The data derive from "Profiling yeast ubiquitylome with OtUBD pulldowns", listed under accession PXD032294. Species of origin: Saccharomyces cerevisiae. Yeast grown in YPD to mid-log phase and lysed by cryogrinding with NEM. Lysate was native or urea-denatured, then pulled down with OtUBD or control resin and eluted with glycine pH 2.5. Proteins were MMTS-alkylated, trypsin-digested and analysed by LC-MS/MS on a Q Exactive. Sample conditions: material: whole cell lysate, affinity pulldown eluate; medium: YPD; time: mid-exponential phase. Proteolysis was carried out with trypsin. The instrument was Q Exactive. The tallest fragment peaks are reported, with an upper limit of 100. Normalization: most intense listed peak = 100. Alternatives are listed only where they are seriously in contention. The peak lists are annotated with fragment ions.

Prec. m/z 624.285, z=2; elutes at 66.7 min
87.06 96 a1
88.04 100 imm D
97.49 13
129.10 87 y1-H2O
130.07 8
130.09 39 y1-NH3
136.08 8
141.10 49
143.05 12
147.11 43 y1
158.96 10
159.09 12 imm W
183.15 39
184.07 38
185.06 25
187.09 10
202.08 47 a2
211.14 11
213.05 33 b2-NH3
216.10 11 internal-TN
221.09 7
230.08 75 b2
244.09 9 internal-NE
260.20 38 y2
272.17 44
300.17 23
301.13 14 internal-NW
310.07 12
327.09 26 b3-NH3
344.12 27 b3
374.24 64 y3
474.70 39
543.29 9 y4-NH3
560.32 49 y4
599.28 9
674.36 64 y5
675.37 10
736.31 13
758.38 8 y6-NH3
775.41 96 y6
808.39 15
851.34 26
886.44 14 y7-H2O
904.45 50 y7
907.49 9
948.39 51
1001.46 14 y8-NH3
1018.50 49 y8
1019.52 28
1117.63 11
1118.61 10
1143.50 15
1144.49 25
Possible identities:
- NDNETNWNLK (prob. 99%)
Formula: C52H78N16O20
Theoretical neutral mass: 1246.5578 Da
Explained intensity: 65%
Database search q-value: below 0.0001
Protein: NET1-associated nuclear protein 1 (NAN1, Q02931)
Residues: 535-544
Precursor neutral mass: 1246.555 Da
Residues the ladder does not order: N1-D2